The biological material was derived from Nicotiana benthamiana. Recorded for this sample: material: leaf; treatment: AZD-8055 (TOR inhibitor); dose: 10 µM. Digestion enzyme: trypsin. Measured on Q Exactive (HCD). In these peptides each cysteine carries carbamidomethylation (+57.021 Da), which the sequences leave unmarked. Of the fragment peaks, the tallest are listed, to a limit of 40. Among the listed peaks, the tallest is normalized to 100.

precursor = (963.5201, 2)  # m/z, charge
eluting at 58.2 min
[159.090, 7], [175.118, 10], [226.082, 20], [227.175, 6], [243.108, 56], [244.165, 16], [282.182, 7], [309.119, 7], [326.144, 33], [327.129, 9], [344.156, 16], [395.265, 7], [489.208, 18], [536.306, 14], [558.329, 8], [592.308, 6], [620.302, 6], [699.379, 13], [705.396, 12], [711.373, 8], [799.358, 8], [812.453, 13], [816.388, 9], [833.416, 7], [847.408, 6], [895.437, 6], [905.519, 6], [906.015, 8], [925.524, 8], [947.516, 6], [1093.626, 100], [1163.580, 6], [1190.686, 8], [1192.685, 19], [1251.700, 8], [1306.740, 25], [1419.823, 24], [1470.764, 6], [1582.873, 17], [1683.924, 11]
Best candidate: NQTYLNVPAILYFLEK [0.99]
Mass error: -2.2 ppm | Explained intensity: 80% | Bond coverage: 10 of 15 | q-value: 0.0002 | From protein: Small ribosomal subunit protein bS16c (rps16, Q3C1G1) | Protein positions: 44-59 | Precursor neutral mass: 1925.026 Da
Annotation: b2-NH3 = 226.08 | IL internal = 227.18 | b2 = 243.11 | PAI internal = 282.18 | b3-H2O = 326.14 | b3-NH3 = 327.13 | b3 = 344.16 | PAIL internal = 395.27 | b4-H2O = 489.21 | y4 = 536.31 | PAILY internal = 558.33 | a5 = 592.31 | b5 = 620.30 | y5 = 699.38 | PAILYF internal = 705.40 | y6 = 812.45 | b7-NH3 = 816.39 | b7 = 833.42 | y7 = 925.52 | y9 = 1093.63 | y10 = 1192.69 | y11 = 1306.74 | y12 = 1419.82 | y13 = 1582.87 | y14 = 1683.92